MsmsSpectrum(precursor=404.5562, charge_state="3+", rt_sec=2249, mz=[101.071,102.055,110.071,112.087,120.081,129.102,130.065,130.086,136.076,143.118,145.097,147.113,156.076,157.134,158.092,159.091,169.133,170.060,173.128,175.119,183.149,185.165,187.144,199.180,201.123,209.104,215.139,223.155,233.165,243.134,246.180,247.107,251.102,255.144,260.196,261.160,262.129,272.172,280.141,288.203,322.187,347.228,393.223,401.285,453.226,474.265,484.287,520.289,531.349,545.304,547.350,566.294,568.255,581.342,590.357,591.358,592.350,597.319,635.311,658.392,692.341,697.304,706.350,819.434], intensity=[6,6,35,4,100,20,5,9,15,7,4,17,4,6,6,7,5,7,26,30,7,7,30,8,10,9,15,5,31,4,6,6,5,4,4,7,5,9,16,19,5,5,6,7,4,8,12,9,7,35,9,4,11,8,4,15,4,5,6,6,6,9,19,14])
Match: IAAHIADFTPR (50%); IAAHLADFTPR (50%)
The sequence fits with Ile and with Leu.
Precursor neutral mass: 1210.647 Da
Marked peaks (first sequence): imm. H at 110.071, imm. R-NH3 at 112.087, imm. F at 120.081, a2+ at 157.134, y1-NH3+ at 158.092, y1+ at 175.119, y2-NH3+ at 255.144, y2+ at 272.172, int(AAH) at 280.141, int(AHI) at 322.187, b4+ at 393.223, y4+ at 520.289, y5+ at 635.311, y6+ at 706.350, y7+ at 819.434

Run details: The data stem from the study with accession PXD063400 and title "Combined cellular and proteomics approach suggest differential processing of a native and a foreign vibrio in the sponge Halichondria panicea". Recorded for this sample: organism: Halichondria panicea; material: dissociated sponge cells. Digested with trypsin. Peptides were fragmented with HCD and the spectra were recorded on Q Exactive Plus.